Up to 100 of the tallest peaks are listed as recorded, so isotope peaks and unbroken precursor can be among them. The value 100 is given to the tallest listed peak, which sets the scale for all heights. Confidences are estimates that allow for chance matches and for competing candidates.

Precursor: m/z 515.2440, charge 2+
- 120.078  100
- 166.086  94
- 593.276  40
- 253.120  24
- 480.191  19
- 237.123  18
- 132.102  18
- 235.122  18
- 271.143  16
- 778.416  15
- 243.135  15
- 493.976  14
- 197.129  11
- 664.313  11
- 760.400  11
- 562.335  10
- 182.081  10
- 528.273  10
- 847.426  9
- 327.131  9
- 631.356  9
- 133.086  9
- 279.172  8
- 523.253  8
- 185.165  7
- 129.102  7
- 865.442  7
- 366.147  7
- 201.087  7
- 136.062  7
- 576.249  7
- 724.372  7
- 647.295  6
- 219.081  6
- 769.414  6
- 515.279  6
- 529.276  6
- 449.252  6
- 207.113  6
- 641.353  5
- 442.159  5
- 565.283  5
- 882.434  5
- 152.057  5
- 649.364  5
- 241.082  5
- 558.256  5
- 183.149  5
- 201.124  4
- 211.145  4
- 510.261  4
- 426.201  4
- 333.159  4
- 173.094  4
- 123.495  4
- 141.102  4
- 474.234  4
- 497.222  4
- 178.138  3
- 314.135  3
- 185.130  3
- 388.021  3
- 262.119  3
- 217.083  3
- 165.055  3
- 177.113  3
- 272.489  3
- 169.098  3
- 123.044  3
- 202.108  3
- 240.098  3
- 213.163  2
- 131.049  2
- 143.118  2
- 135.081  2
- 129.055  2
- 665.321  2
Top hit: M[Oxidation]AFNIAEAF, very strong, 99%
Modifications: oxidation on M1
Precursor mass error: +9.4 ppm
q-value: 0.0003
Source protein: E3 ubiquitin-protein ligase TRIM13 (TRIM13, O60858)
Residues: 231-239
Protein's organism: Homo sapiens
Precursor neutral mass: 1028.473 Da
Order not fixed by the main ion series: none
What each peak is: 166.09 [y_1]; 237.12 [y_2]; 882.43 [y_8]; 219.08 [b_2]; 366.15 [b_3]; 480.19 [b_4]; 593.28 [b_5]; 664.31 [b_6]; 529.28 [b_5-CH4SO]; 576.25 [b_5-NH3]; 647.30 [b_6-NH3]; 565.28 [a_5]; 173.09 [int. AE-CO]; 185.13 [int. IA]; 201.09 [int. AE]; 262.12 [int. FN]; 120.08 [imm F]; 665.32 [b_6 13C]

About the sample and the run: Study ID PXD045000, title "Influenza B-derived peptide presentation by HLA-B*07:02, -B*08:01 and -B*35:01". The sample was obtained from Homo sapiens. Sample details: strain: C1R.B*35:01; material: B-lymphoblastoid cells; genotype: transfected with HLA-B*35:01; treatment: uninfected; extract: HLA class I peptides immunopurified with W6/32 antibody; fraction: pool 1. The peptides were analyzed without enzymatic digestion. Acquisition instrument: Q Exactive.